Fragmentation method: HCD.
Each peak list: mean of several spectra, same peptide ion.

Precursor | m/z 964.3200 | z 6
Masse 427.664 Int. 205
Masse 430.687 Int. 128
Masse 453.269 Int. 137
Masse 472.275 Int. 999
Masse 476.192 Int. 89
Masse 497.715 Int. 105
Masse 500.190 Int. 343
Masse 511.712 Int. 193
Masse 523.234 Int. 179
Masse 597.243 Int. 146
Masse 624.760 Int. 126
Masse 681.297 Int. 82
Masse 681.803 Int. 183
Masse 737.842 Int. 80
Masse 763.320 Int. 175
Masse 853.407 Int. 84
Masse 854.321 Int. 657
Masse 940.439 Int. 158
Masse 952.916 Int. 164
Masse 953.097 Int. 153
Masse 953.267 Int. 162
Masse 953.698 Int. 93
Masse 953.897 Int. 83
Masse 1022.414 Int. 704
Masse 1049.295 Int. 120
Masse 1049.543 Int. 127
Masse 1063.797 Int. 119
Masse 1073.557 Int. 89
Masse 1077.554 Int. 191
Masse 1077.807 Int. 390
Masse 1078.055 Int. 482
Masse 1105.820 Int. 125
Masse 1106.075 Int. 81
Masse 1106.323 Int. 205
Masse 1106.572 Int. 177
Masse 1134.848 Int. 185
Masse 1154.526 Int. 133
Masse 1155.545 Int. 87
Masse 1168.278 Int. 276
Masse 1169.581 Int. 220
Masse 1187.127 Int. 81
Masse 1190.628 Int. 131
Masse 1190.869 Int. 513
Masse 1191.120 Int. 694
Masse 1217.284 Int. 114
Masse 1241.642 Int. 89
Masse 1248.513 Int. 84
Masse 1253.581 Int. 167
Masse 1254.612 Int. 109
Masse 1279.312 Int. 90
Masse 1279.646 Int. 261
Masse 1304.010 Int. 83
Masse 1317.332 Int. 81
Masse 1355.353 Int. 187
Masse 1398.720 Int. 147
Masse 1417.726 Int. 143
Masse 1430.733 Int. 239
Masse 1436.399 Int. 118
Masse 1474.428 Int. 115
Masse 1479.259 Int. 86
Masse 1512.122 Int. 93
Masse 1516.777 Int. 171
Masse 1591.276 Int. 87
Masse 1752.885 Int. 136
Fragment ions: y4 at 472.275; b9 at 1022.414; b7 at 854.321; b4 at 500.190; y31(3+) at 1168.278; b7(2+) at 427.664; b9(2+) at 511.712; internal PPC(cam)PA at 523.234; y11 at 1253.581; y8 at 940.439; b5 at 597.243; internal PELL at 453.269; y10 at 1154.526; b11(2+) at 624.760; y39(3+) at 1436.399; y32(3+) at 1217.284; b8(2+) at 476.192; y10 13C at 1155.545; b11 at 1248.513; y7 at 853.407; y34(3+) at 1304.010; b12(2+) at 681.297; b13(2+) at 737.842
Suggested sequence: THTC(cam)PPC(cam)PAPELLGGPSVFLFPPKPKDTLMISRTPEVTC(cam)VVVDVSHEDPEVK
Reliability: fairly confident
Order not shown by the fragments: T1-C4, P6-C7, P10-E11, G14-V18, F19-L20, P22-V41, D43-V44, H46-D48, P49-K52